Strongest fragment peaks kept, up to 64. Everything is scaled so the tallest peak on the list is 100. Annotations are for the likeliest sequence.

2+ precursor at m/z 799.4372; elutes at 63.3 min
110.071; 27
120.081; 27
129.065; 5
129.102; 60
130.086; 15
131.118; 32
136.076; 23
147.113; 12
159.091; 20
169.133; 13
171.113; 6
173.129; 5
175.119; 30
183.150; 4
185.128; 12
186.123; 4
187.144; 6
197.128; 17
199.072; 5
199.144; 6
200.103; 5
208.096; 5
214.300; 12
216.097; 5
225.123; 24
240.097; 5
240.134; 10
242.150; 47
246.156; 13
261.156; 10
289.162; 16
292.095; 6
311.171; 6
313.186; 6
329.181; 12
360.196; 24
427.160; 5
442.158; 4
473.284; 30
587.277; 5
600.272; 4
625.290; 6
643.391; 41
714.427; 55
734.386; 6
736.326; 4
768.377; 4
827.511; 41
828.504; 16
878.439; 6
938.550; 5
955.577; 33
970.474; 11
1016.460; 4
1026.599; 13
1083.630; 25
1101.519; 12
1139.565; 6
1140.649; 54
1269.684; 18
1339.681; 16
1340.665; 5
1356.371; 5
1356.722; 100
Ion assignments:
- GA internal, 129.065
- GI internal, 171.113
- y_1, 175.119
- LA internal, 185.128
- AQ internal, 200.103
- QS internal, 216.097
- b_2-NH3, 225.123
- b_2, 242.150
- y_3, 289.162
- b_3-H2O, 311.171
- AQL internal, 313.186
- b_3, 329.181
- y_4, 360.196
- y_5, 473.284
- b_7-H2O, 625.290
- y_7, 643.391
- y_8, 714.427
- y_16-NH3++, 734.386
- y_9, 827.511
- y_10-NH3, 938.550
- y_10, 955.577
- y_11, 1026.599
- y_12, 1083.630
- y_13, 1140.649
- y_14, 1269.684
- y_15, 1356.722
Shortlist:
  LQSEGGAQLAGIIAGGR: very high
PTMs: none; Calculated monoisotopic mass: 1596.8584 Da; Matched intensity: 58%; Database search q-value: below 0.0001; Protein match: Uncharacterized protein (DPMN_148574, A0A9D4FC52); Residues: 162-178; Taxon: Dreissena polymorpha; Observed mass: 1596.860 Da; Residues the ladder does not order: L1-Q2, G11-I12

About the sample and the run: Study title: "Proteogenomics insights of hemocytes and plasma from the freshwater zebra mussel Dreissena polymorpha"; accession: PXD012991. Sampled organism(s): Dreissena polymorpha. Proteins were cut into peptides with trypsin. MS used: Q Exactive.